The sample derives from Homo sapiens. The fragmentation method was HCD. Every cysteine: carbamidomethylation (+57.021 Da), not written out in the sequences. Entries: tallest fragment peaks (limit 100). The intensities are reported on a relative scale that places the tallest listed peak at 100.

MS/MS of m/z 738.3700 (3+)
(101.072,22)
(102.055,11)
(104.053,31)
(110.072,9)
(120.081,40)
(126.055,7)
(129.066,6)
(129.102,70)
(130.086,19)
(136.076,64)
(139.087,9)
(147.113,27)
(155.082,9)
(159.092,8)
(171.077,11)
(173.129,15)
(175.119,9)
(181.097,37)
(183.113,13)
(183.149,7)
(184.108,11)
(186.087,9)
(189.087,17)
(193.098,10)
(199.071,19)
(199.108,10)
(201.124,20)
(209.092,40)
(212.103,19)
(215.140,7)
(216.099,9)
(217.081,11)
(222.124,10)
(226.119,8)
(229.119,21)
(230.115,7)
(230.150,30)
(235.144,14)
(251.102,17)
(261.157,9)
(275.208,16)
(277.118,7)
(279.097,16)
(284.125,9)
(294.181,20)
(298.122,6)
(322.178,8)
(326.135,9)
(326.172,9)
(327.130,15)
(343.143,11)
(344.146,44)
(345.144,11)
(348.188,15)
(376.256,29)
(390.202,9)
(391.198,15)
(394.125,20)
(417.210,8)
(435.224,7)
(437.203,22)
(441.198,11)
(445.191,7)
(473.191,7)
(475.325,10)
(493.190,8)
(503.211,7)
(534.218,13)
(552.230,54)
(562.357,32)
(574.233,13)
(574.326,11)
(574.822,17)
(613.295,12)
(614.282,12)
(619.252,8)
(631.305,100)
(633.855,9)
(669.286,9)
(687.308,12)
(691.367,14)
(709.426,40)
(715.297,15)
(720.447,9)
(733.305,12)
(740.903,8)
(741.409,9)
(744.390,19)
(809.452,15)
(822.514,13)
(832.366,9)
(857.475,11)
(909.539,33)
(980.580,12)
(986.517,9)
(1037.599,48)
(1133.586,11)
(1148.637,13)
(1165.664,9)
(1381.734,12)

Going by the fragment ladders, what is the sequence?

With m/z 738.3700 and charge 3+, the precursor has a neutral mass of 2212.088 Da.

y series read C-terminus first; origin at water plus a proton (19.018):
y1 147.113: +128.095 = K
y2 275.208: +128.095 = K
y3 376.256: +101.048 = T
y4 475.325: +99.069 = V
y5 562.357: +87.032 = S
y6 709.426: +147.069 = F
y7 822.514: +113.088 = L/I
y8 909.539: +87.025 = S
y9 980.580: +71.041 = A
y10 1037.599: +57.019 = G
y11 1165.664: +128.065 = Q
y13 1381.734: +216.070 = a gap, perhaps D + T, or E + S
Between the last y ion and the whole peptide (MH+): 831.36 = an unresolved gap

Starting from a proton (1.007), the b series reads from the N-terminus:
b 733.305: +732.298 = an unresolved gap
b 832.366: +99.061 = V

Partial sequence: (732.298 Da)V(216.070 Da)QGASLFSVTKK. Any L could be I.

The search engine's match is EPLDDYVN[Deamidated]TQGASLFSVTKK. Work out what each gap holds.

732.298 Da is EPLDDY, whose residues add up to 732.297.
216.070 Da is N[Deamidated]T, whose residues add up to 216.075.
The whole peptide comes to 2212.090 Da, against 2212.088 measured.

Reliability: 0.98
Peak annotations:
101.072,imm(Q)
102.055,a1+
120.081,imm(F)
129.102,y1-H2O+
130.086,y1-NH3+
136.076,imm(Y)
147.113,y1+
199.108,a2+
209.092,b2-H2O+
216.099,internal GAS
275.208,y2+
322.178,b3-H2O+
326.172,internal PLD
344.146,internal LDD
376.256,y3+
394.125,internal DDY
435.224,internal SLFS
437.203,b4-H2O+
441.198,internal PLDD
475.325,y4+
493.190,internal DDYV
552.230,b5-H2O+
562.357,y5+
574.326,y11-H2O++
574.822,y11-NH3++
633.855,y12++
691.367,y13++
709.426,y6+
715.297,b6-H2O+
733.305,b6+
740.903,y14++
741.409,y14++ 13C
822.514,y7+
832.366,b7+
909.539,y8+
980.580,y9+
1037.599,y10+
1148.637,y11-NH3+
1165.664,y11+
1381.734,y13+